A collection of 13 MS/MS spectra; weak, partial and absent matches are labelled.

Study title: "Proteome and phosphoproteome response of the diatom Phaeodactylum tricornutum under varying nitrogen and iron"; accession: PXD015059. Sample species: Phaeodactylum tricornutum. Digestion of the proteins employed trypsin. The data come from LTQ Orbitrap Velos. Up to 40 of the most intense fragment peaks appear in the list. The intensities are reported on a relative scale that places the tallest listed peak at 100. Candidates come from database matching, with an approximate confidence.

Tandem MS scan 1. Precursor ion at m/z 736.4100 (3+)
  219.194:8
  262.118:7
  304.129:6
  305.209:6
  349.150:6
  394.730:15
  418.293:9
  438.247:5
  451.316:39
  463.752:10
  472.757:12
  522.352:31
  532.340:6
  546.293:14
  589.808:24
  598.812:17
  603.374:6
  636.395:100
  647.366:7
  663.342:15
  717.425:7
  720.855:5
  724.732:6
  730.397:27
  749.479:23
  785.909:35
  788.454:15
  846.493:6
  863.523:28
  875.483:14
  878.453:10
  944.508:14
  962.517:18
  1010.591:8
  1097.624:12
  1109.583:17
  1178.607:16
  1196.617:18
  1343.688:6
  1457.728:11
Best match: (itraq8)-LNANASSFSFNINAK(itraq8) picked at isotope +1 (confident)
Elemental formula: C84[13C]14H156N26[15N]2O29; Organism: Phaeodactylum tricornutum; Residues the ladder does not order: N4-A5
Explained peaks: 636.40 y3+, 451.32 y1+, 522.35 y2+, 863.52 y5+, 730.40 precursor-NH3+++, 749.48 y4+, 962.52 b7+, 1196.62 b9+, 1109.58 b8+, 1178.61 b9-H2O+, 788.45 b5+, 875.48 b6+, 944.51 b7-H2O+, 1097.62 y7+, 1457.73 b11+, 418.29 b1+, 1010.59 y6+, 262.12 internal FN, 846.49 y5-NH3+, 305.21 cleaved tag, 349.15 internal SFN, 1343.69 b10+, 532.34 b2+, 603.37 b3+

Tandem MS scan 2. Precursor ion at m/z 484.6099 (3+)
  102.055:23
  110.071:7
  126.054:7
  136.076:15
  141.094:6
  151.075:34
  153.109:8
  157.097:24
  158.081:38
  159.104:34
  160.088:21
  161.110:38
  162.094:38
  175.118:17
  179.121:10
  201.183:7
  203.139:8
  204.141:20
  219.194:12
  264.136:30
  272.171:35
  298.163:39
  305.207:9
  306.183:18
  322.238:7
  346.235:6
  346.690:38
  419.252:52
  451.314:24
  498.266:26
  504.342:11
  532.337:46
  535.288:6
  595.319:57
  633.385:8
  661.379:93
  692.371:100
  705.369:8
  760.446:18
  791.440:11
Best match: (itraq8)-NIEVPPPEPR (confident)
Elemental formula: C58[13C]7H106N17[15N]O19; Organism: Phaeodactylum tricornutum; Residues the ladder does not order: P7-E8
Explained peaks: 692.37 y6+, 661.38 b3+, 595.32 y5+, 419.25 b1+, 532.34 b2+, 298.16 y5++, 346.69 y6++, 272.17 y2+, 498.27 y4+, 102.06 imm(E), 760.45 b4+, 175.12 y1+, 791.44 y7+, 504.34 a2+, 633.39 a3+

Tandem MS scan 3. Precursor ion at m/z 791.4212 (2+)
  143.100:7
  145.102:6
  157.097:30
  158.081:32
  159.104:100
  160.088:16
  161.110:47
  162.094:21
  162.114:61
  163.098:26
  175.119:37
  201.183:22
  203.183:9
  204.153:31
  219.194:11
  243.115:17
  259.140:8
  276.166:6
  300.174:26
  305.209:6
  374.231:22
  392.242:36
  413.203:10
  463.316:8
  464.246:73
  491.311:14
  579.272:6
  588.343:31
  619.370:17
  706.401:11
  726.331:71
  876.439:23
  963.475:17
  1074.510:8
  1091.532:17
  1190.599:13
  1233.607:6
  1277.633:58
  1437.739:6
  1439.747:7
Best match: (itraq8)-SVQSPTVDSTTR (confident)
Elemental formula: C58[13C]7H112N19[15N]O25; Organism: Phaeodactylum tricornutum; Residues the ladder does not order: P5-V7, S9-T10
Explained peaks: 464.25 y4+, 175.12 y1+, 392.24 b1+, 876.44 y8+, 1091.53 y10+, 963.48 y9+, 619.37 b3+, 491.31 b2+, 1190.60 y11+, 706.40 b4+, 413.20 internal PTVD, 1074.51 y10-NH3+, 259.14 y2-NH3+, 463.32 a2+, 276.17 y2+, 579.27 y5+

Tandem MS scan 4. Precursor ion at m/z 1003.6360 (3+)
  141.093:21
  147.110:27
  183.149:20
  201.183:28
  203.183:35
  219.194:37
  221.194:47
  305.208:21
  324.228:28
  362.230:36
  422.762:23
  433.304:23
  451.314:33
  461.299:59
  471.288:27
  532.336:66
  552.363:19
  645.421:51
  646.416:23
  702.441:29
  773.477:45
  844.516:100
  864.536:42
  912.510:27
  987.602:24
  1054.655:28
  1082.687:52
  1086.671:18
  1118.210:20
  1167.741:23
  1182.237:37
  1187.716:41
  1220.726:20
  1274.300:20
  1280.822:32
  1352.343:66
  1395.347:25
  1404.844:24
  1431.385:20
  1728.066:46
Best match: (itraq8)-GVALGAAPLLLPLLALGAGRDVLTK(itraq8) picked at isotope +1 (confident)
Elemental formula: C125[13C]14H243N35[15N]2O35; Organism: Phaeodactylum tricornutum; Residues the ladder does not order: P8-L9, P12-L14, A15-L16, G17-L23
Explained peaks: 844.52 b7+, 532.34 b3+, 461.30 b2+, 1082.69 y18++, 645.42 b4+, 1728.07 y14+, 773.48 b6+, 864.54 y14++, 1182.24 y21++, 362.23 b1+, 451.31 y1+, 1280.82 b11+, 702.44 b5+, 1054.66 b9+, 324.23 y3-H2O++, 1404.84 y11+, 1167.74 b10+, 433.30 a2+, 1118.21 y19++, 1274.30 y23++, 1220.73 y9+, 552.36 y2+

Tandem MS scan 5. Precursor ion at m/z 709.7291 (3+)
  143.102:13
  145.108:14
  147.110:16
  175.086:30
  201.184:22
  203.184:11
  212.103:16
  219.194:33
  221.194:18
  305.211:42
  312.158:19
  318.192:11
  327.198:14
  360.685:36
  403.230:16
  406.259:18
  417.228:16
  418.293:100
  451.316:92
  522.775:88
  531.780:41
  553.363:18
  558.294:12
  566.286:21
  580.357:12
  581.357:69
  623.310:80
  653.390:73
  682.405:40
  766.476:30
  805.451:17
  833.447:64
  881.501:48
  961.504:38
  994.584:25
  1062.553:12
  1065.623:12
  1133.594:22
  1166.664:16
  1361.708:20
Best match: (itraq8)-TC(cam)GPLQTALDLW(ox)K(itraq8) (probable)
Elemental formula: C81[13C]14H155N23[15N]2O27S; Organism: Phaeodactylum tricornutum; Residues the ladder does not order: P4-L5
Explained peaks: 451.32 y1+, 623.31 b3+, 653.39 y2+, 833.45 b5+, 881.50 y4+, 305.21 cleaved tag, 961.50 b6+, 766.48 y3+, 994.58 y5+, 1133.59 b8+, 566.29 b2+, 1361.71 b10+, 406.26 b1+, 805.45 a5+, 1166.66 y7+, 327.20 y2++, 1062.55 b7+, 1065.62 y6+

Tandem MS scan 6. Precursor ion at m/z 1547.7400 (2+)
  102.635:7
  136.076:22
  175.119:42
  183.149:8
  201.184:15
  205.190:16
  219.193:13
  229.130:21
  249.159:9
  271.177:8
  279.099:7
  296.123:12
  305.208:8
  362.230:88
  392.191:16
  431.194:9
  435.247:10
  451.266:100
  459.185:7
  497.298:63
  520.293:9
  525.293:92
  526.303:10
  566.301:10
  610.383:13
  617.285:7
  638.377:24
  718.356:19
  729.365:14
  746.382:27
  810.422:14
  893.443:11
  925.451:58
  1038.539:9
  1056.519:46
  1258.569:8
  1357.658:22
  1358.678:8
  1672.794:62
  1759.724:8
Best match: (itraq8)-GYIGDDIGFDPLGFSDYFPM(ox)DYLR picked at isotope +1 (likely); else (itraq8)-GYIGDDIGFDPLGFSDYFP(ox)MDYLR picked at isotope +1 (unlikely); else (itraq8)-GYIGDDIGFDP(ox)LGFSDYFPMDYLR picked at isotope +1 (unlikely)
Same sequence; the site is what is uncertain.
Organism: Phaeodactylum tricornutum
Explained peaks for the first candidate: 451.27 y3+, 525.29 b2+, 362.23 b1+, 497.30 a2+, 1672.79 y14-CH4SO+, 925.45 b6+, 175.12 y1+, 746.38 y6-CH4SO+, 638.38 b3+, 1357.66 b10+, 136.08 imm(Y), 810.42 b5+, 610.38 a3+, 893.44 y7-CH4SO+, 566.30 y4+, 1038.54 b7+, 1258.57 y10-CH4SO+, 271.18 y2-NH3+, 279.10 internal DY

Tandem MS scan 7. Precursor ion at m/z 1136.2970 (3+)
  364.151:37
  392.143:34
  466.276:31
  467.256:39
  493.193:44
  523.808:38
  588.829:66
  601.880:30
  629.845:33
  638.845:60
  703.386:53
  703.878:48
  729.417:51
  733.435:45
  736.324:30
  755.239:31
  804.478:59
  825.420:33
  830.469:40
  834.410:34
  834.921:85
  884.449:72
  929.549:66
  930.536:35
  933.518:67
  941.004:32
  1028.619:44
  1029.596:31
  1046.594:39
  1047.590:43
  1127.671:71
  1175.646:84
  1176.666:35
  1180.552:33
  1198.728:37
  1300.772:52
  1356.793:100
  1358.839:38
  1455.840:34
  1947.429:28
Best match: (itraq8)-DVTIAELETFDEVLAVGTAVVVTPVGSITR picked at isotope +1 (probable)
Elemental formula: C145[13C]7H253N36[15N]O50; Organism: Phaeodactylum tricornutum; Residues the ladder does not order: D1-I4, T9-A15, G17-T18, P24-R30
Explained peaks: 1356.79 y14+, 1175.65 b8+, 1127.67 y11+, 933.52 b6+, 929.55 y9+, 804.48 b5+, 729.42 y7+, 733.44 b4+, 1028.62 y10+, 493.19 internal ETFD, 1047.59 b7+ M+1, 830.47 y8+, 1046.59 b7+, 364.15 internal TFD, 1198.73 y12+, 392.14 internal FDE, 1455.84 y15+

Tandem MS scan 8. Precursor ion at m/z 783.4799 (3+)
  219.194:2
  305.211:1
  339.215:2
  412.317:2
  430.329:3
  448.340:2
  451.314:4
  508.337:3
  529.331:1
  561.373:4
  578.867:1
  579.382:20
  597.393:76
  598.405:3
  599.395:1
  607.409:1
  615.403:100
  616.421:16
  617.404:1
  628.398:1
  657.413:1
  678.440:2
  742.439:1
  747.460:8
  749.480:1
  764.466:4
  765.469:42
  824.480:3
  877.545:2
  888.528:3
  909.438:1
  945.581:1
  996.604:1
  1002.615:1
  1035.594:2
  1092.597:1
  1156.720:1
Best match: (itraq8)-STLAPLGLVVGADELVGK(itraq8) picked at isotope +1 (probable)
Elemental formula: C92[13C]14H183N25[15N]2O31; Organism: Phaeodactylum tricornutum; Residues the ladder does not order: S1-V9, V10-G11, A12-L15
Explained peaks: 451.31 y1+, 508.34 y2+, 1035.59 y7+, 607.41 y3+, 305.21 cleaved tag, 1156.72 b9+

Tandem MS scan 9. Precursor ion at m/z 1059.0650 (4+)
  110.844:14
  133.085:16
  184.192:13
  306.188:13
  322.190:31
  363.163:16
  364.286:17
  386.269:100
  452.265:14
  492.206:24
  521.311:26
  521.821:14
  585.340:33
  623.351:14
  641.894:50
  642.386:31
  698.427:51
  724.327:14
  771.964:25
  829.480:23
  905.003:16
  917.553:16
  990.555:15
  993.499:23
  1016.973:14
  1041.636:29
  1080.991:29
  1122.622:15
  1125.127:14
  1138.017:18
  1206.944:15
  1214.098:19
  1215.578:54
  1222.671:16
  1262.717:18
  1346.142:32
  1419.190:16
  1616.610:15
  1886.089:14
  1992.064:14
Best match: (itraq8)-EIPAGGLVQLLFFIGVLESSVM(ox)RDLTGEAEFVGDFR picked at isotope +1 (possible)
Explained peaks: 1215.58 y22++, 322.19 y2+, 1080.99 y19++, 1041.64 b8+, 829.48 b6+, 1419.19 y25++

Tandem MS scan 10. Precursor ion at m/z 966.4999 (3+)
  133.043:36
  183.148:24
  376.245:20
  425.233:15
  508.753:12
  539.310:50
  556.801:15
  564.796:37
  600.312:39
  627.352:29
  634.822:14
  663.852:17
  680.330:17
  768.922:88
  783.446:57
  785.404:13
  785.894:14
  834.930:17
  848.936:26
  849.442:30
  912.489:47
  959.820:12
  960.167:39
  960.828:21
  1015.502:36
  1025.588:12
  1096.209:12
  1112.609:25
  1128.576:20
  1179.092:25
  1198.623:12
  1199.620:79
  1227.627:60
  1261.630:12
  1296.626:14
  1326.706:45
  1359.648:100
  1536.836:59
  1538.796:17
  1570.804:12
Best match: (itraq8)-AYPTYDLAC(cam)PIVDSIEGVTHTLR picked at isotope +2 (confident)
Elemental formula: C122[13C]7H203N32[15N]O40S; Organism: Phaeodactylum tricornutum; Residues the ladder does not order: P3-D6, P10-I11, S14-I15, G17-V18, T19-R23
Explained peaks: 1359.65 b9+, 768.92 y14++, 1199.62 b8+, 1227.63 y11+, 1536.84 y14+, 783.45 y7+, 539.31 b2+, 912.49 y8+, 1326.71 y12+, 960.17 precursor-NH3+++, 133.04 imm(C(cam)), 1015.50 b6+, 849.44 y15++ M+1, 627.35 y5+, 848.94 y15++, 1179.09 y21++, 1112.61 y10+, 1128.58 b7+, 376.25 b1+, 663.85 y12++, 556.80 y10++, 959.82 precursor-H2O+++

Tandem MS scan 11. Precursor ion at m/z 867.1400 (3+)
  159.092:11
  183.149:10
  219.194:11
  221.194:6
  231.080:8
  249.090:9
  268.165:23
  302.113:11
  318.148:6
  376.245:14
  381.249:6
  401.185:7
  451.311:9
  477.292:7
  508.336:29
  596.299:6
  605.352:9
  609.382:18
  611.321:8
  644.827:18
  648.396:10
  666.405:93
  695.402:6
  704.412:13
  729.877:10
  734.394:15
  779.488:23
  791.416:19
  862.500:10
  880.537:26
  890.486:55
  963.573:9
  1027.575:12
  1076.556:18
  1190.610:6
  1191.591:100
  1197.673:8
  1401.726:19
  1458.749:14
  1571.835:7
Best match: (itraq8)-ATQEGVWDPLGLM(ox)TLGTGK(itraq8) picked at isotope +1 (confident)
Elemental formula: C101[13C]14H188N28[15N]2O35S; Organism: Phaeodactylum tricornutum; Residues the ladder does not order: P9-L10
Explained peaks: 1191.59 b8+, 666.41 y4+, 890.49 b6+, 508.34 y2+, 880.54 y6+, 779.49 y5+, 268.17 internal PLG, 1401.73 b10+, 791.42 b5+, 609.38 y3+, 1076.56 b7+, 734.39 b4+, 1458.75 b11+, 376.25 b1+, 704.41 y11++, 1027.58 y7+, 302.11 internal WD, 159.09 imm(W), 648.40 y4-H2O+, 605.35 b3+, 249.09 internal M(ox)T, 451.31 y1+, 963.57 y7-CH4SO+, 231.08 internal M(ox)T-H2O, 1197.67 y9+, 1571.84 b12+, 477.29 b2+, 318.15 internal GLM(ox), 695.40 y11-H2O++, 381.25 y5-H2O++

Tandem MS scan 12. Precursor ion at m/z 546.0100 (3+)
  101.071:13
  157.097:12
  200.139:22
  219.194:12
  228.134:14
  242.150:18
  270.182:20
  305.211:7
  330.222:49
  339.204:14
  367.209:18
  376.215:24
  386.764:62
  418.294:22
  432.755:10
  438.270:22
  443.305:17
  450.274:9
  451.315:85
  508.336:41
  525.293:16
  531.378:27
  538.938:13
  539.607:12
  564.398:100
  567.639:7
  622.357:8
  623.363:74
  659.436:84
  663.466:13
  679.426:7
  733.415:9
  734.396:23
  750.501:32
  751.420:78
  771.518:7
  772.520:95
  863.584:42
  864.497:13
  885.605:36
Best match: (itraq8)-LIQLLQN(deam)GK(itraq8) (confident)
Elemental formula: C60[13C]14H130N18[15N]2O20; Organism: Phaeodactylum tricornutum; Residues the ladder does not order: none
Explained peaks: 772.52 b4+, 451.32 y1+, 659.44 b3+, 751.42 y4+, 623.36 y3+, 508.34 y2+, 885.61 b5+, 531.38 b2+, 376.22 y4++, 734.40 y4-NH3+, 418.29 b1+, 242.15 internal IQ, 101.07 imm(Q), 864.50 y5+, 432.76 y5++, 733.42 y4-H2O+, 305.21 cleaved tag

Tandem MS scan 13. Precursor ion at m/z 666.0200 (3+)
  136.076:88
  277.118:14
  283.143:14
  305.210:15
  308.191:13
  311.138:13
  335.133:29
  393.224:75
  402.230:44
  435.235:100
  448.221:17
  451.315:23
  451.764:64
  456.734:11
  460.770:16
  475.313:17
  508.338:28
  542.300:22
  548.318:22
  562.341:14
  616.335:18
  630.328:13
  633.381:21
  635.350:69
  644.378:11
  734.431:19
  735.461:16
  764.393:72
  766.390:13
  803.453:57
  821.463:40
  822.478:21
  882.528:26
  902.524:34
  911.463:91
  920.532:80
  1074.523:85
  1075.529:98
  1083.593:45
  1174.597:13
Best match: (itraq8)-AVSATSVYFESLPYR picked at isotope +2 (confident)
Elemental formula: C85[13C]7H140N21[15N]O27; Organism: Phaeodactylum tricornutum; Residues the ladder does not order: A1-V2, P13-R15
Explained peaks: 435.24 y3+, 1075.53 y8+ M+1, 911.46 y7+, 136.08 imm(Y), 1074.52 y8+, 920.53 b7+, 764.39 y6+, 635.35 y5+, 803.45 b6-H2O+, 1083.59 b8+, 821.46 b6+, 902.52 b7-H2O+, 548.32 y4+, 633.38 b4+, 734.43 b5+, 475.31 b2+, 305.21 cleaved tag, 562.34 b3+, 277.12 internal FE, 283.14 internal YF-CO, 311.14 internal YF